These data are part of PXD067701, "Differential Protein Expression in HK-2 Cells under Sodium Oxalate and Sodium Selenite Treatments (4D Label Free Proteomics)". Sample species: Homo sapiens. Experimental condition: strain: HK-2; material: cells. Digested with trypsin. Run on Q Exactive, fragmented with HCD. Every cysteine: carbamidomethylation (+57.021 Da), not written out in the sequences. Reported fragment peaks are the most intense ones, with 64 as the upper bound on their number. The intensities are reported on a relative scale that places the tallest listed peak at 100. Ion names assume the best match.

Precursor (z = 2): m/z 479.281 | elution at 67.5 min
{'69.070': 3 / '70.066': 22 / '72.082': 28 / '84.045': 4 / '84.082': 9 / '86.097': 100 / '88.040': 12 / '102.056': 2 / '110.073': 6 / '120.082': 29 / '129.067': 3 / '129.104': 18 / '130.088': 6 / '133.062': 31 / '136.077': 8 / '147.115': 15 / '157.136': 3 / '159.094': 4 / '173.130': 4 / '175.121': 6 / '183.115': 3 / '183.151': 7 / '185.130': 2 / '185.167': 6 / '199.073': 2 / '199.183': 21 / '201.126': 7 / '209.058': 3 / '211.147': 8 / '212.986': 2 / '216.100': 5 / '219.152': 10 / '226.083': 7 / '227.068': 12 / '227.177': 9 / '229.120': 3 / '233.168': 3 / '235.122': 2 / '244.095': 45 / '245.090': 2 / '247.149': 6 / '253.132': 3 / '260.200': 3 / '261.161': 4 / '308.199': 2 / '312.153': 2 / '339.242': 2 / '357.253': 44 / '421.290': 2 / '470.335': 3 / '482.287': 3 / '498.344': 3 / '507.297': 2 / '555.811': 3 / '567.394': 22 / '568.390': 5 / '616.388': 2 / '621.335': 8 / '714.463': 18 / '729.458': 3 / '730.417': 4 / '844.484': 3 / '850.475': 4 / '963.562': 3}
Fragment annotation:
  147.115 y1
  260.200 y2
  357.253 y3
  470.335 y4
  567.394 y5
  714.463 y6
  244.095 b2
  129.104 y1-H2O
  130.088 y1-NH3
  339.242 y3-H2O
  226.083 b2-H2O
  227.068 b2-NH3
  88.040 a1
  216.100 a2
  183.151 PL-CO internal
  211.147 PL internal
  308.199 PLP internal
  70.066 immonium P
  84.045 immonium Q-NH3
  84.082 immonium K-NH3
  86.097 immonium L/I
  120.082 immonium F
First choice: DQFPLPLK [0.99]
Modifications: none; Chemical formula: C46H72N10O12; Theoretical neutral mass: 956.5331 Da; Bond coverage: 6 of 7; From protein: Transportin-1 (TNPO1, Q92973); Protein positions: 882-889; Neutral mass: 956.547 Da; Cleavage: one end was not made by the enzyme; Residues the ladder does not order: D1-Q2